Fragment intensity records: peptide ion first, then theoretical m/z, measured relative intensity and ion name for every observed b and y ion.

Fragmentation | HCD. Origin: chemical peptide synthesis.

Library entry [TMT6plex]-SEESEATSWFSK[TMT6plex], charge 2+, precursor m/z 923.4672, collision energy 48
1050.479, int 70 = b8;
963.447, int 90 = b7;
883.488, int 50 = y5;
862.399, int 370 = b6;
796.456, int 40 = y4;
791.362, int 889 = b5;
662.319, int 609 = b4;
610.376, int 250 = y3;
575.287, int 919 = b3;
463.308, int 450 = y2;
446.245, int 999 = b2;
376.276, int 430 = y1;
317.202, int 819 = b1

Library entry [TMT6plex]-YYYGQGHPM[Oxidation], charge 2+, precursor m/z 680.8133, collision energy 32
1098.521, int 509 = b7;
968.393, int 30 = y8;
961.462, int 919 = b6;
904.440, int 380 = b5;
805.330, int 20 = y7;
776.382, int 160 = b4;
719.360, int 170 = b3;
642.266, int 10 = y6;
598.290, int 30 = b8 2+;
556.297, int 150 = b2;
549.764, int 240 = b7 2+;
457.186, int 20 = y4;
400.165, int 20 = y3;
393.234, int 110 = b1;
263.106, int 999 = y2;
166.053, int 130 = y1

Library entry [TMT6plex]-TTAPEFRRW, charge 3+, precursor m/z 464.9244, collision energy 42
1062.548, int 40 = y8;
890.463, int 100 = y6;
876.466, int 40 = b6;
729.398, int 180 = b5;
664.368, int 40 = y4;
531.778, int 50 = y8 2+;
516.787, int 70 = b7 2+;
503.303, int 779 = b3;
481.254, int 60 = y7 2+;
445.735, int 80 = y6 2+;
432.266, int 999 = b2;
361.198, int 140 = y2;
332.688, int 320 = y4 2+;
331.218, int 460 = b1;
205.097, int 50 = y1

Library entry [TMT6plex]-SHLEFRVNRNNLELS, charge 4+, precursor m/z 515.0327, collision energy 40
919.995, int 40 = b13 2+;
802.431, int 40 = y13 2+;
798.931, int 40 = b11 2+;
745.889, int 30 = y12 2+;
741.910, int 20 = b10 2+;
696.388, int 290 = b4;
613.666, int 999 = b13 3+;
606.838, int 30 = b8 2+;
570.651, int 250 = b12 3+;
567.345, int 100 = b3;
532.957, int 689 = b11 3+;
500.282, int 70 = b6 2+;
494.942, int 50 = b10 3+;
456.928, int 40 = b9 3+;
454.261, int 509 = b2;
348.698, int 150 = b4 2+;
317.202, int 150 = b1;
284.176, int 40 = b3 2+;
227.634, int 160 = b2 2+;
219.134, int 80 = y2;
110.071, int 240 = immonium H;
106.050, int 380 = y1

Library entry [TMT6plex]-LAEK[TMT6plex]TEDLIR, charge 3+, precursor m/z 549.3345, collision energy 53
746.404, int 20 = y6;
645.357, int 20 = y5;
623.358, int 80 = b7 2+;
565.845, int 30 = b6 2+;
552.335, int 20 = y7 2+;
516.314, int 80 = y4;
501.323, int 30 = b5 2+;
450.800, int 70 = b4 2+;
414.291, int 180 = b2;
401.287, int 450 = y3;
343.254, int 300 = b1;
288.203, int 90 = y2;
175.119, int 999 = y1